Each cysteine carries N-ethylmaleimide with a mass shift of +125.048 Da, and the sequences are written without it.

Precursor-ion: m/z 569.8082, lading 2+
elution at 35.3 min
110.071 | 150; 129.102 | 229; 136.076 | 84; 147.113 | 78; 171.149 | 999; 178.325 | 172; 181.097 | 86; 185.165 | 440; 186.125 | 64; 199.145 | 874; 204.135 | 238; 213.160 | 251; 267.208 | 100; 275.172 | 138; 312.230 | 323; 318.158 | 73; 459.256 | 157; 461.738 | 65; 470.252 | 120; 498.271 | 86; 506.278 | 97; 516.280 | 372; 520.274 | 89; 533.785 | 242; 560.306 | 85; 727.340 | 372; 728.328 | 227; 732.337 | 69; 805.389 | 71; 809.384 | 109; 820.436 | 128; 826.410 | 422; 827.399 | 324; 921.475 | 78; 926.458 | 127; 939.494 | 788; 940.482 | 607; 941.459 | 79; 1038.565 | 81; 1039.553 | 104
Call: VVLVN(-17.03)DGPSAGK
Match probability: 0.75
Alternative assignments: none
Observed mass: 1137.602 Da
Matched peaks: [(129.10, "y1-H2O"), (147.11, "y1"), (171.15, "a2"), (185.17, "internal-VL-CO"), (186.13, "y2-H2O"), (199.15, "b2"), (204.14, "y2"), (213.16, "internal-VL"), (275.17, "y3"), (312.23, "b3"), (459.26, "y5"), (461.74, "y10-H2O^2"), (498.27, "y6-H2O"), (516.28, "y6"), (520.27, "y11^2"), (728.33, "y8"), (809.38, "y9-H2O"), (827.40, "y9"), (940.48, "y10"), (1039.55, "y11")]

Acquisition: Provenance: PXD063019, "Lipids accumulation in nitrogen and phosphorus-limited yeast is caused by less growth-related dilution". The study's record names Yarrowia lipolytica and Rhodotorula toruloides. Sample details: strain: IFO0880; material: cells; method: label-free data-dependent acquisition, Orbitrap Fusion Lumos. Digestion protease: trypsin. For these spectra the fragmentation method was HCD.